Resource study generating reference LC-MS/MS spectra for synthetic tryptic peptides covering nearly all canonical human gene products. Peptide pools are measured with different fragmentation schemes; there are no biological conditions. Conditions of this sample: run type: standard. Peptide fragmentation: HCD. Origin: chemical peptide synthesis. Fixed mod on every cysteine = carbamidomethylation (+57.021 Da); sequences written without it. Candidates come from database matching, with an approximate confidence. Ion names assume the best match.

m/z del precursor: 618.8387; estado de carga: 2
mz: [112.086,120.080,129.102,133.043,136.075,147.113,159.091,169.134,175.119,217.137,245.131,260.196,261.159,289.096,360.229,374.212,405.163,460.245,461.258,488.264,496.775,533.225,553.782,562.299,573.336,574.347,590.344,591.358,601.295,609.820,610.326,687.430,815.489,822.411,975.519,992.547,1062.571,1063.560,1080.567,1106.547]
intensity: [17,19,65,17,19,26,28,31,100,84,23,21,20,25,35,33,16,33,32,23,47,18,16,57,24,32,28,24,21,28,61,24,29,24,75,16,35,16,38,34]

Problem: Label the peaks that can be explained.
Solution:
- 175.119: y1 +R
- 992.547: y7
- 496.775: y7++
- 562.299: y8++ +M
- 245.131: b2 +IM
- 405.163: b3 +C
- 533.225: b4 +Q
- 1062.571: b8
- 461.258: y3-NH3
- 574.347: y4-NH3
- 687.430: y5-NH3
- 815.489: y6-NH3
- 975.519: y7-NH3
- 488.264: y7-NH3++
- 1106.547: y8-NH3
- 553.782: y8-NH3++
- 217.137: a2
- 610.326: prec-NH3++
- 261.159: int LF
- 289.096: int CQ
- 112.086: imm R-NH3
- 120.080: imm F
- 133.043: imm C(cam)

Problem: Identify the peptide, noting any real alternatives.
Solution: IMCQLLFRR - very strong, 99%

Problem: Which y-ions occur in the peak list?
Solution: y1, y7 and y8.